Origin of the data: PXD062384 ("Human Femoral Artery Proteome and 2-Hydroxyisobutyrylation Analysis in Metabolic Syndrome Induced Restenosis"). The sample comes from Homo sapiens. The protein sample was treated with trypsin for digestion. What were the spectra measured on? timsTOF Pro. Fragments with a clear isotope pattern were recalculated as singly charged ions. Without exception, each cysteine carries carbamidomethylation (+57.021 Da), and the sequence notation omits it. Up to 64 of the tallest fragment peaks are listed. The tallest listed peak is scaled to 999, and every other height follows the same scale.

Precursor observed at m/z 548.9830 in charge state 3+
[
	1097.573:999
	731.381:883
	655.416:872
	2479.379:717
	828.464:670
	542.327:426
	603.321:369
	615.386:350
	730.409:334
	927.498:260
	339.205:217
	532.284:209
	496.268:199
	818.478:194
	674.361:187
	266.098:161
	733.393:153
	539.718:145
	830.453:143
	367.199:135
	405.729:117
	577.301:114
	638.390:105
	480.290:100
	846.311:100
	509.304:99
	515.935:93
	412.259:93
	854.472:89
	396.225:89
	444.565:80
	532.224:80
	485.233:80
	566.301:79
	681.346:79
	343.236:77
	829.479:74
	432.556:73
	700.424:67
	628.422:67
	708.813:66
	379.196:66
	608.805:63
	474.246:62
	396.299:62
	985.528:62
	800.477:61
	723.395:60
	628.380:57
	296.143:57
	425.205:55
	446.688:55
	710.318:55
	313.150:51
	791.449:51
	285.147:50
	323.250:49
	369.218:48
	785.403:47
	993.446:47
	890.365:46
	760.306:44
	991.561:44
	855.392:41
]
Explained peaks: 343.236 = y3, 615.386 = y6, 730.409 = y7, 542.327 = b5, 655.416 = b6, 818.478 = b7, 405.729 = y8-17^2+, 323.250 = b3-18, 638.390 = b6-17, 800.477 = b7-18, 412.259 = int(SKPV)
Peptide call: KLVNSLYPDGSKPVK (high, 90%)
Calculated monoisotopic mass: 1643.9247 Da | Precursor mass error: +1.5 ppm | Matched intensity: 25% | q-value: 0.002 | Measured neutral mass: 1643.927 Da | Cleavage: one end was not made by the enzyme